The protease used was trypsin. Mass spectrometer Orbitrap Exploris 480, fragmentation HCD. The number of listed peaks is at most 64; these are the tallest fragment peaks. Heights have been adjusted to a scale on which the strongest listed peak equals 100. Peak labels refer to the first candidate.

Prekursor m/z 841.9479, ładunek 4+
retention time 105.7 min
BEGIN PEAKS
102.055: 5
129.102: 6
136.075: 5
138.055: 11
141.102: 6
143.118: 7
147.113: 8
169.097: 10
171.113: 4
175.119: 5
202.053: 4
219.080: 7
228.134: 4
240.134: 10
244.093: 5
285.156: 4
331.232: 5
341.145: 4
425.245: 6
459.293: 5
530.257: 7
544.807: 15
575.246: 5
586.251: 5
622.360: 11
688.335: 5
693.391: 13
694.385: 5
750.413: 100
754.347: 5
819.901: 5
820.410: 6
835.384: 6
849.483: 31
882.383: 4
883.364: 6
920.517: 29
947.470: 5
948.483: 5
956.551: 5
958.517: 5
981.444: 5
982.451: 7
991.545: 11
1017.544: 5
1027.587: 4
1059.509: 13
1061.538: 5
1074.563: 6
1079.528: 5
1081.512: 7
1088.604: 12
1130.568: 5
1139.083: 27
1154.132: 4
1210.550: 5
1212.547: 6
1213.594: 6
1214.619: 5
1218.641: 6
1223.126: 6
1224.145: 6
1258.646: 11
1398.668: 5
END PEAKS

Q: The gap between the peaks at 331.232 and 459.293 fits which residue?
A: A gap of 128.061 fits glutamine (Q), residue mass 128.059.

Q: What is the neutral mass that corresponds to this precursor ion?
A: Result 3363.762 Da; calc: (m/z − 1.00728) × 4.

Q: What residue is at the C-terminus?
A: Lysine, written K.

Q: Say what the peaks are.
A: 750.413 (y7); 849.483 (y8); 920.517 (y9); 1139.083 (b20^2); 544.807 (y11^2); 693.391 (y6); 1059.509 (b9); 1088.604 (y11); 991.545 (y10); 622.360 (y5); 1258.646 (b23^2); 169.097 (internal PA); 240.134 (internal PAA); 147.113 (y1); 219.080 (b2); 530.257 (b9^2); 143.118 (internal AV-28); 129.102 (y1-18); 141.102 (internal PA-28); 1074.563 (b19^2); 425.245 (y8^2); 1223.126 (b22^2); 575.246 (b5); 1017.544 (b18^2); 1214.619 (b22-17^2); 331.232 (y3); 136.075 (imm. Y); 688.335 (b6); 102.055 (imm. E); 1130.568 (b20-17^2); 244.093 (internal EN); 459.293 (y4); 171.113 (internal AV); 228.134 (internal NL); 341.145 (internal NEP)

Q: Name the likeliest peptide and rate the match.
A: AM(ox)ENLLQKDPSINVIHTINEPAAVGAYQALK
Confidence in the match: 99%

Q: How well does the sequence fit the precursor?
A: The calculated m/z equals 841.9447; accordingly, the error equals +3.8 ppm.